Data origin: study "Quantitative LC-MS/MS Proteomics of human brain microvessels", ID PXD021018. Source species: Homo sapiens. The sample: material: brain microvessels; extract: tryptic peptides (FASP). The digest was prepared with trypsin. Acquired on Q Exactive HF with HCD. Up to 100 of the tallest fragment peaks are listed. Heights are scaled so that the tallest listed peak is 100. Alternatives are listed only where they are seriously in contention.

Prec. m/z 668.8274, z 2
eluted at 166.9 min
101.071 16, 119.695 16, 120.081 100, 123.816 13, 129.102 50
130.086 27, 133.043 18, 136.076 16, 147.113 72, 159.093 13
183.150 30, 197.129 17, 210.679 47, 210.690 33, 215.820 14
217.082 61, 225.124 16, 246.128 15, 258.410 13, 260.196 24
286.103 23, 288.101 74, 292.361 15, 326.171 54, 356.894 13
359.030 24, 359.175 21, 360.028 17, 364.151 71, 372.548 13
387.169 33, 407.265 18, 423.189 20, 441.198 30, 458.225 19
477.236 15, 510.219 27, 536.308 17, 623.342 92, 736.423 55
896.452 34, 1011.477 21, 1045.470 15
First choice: (pyro)-QLTDC(cam)ISEFLK
Confidence: 99%
Calculated mass: 1335.6381 Da
Error: +1.6 ppm
Backbone bonds with an ion: 9 of 10
Protein match: Ubiquitin carboxyl-terminal hydrolase 48 (USP48, Q86UV5)
Location: 248-258
Organism: Homo sapiens
Observed mass: 1335.640 Da
Peak annotations:
101.071 → imm. Q
120.081 → imm. F
129.102 → y1-H2O
130.086 → y1-NH3
133.043 → imm. C(cam)
147.113 → y1
197.129 → a2
217.082 → int. TD
225.124 → b2
260.196 → y2
326.171 → b3
364.151 → int. SEF
407.265 → y3
423.189 → b4-H2O
441.198 → b4
477.236 → int. ISEF
536.308 → y4
623.342 → y5
736.423 → y6
896.452 → y7
1011.477 → y8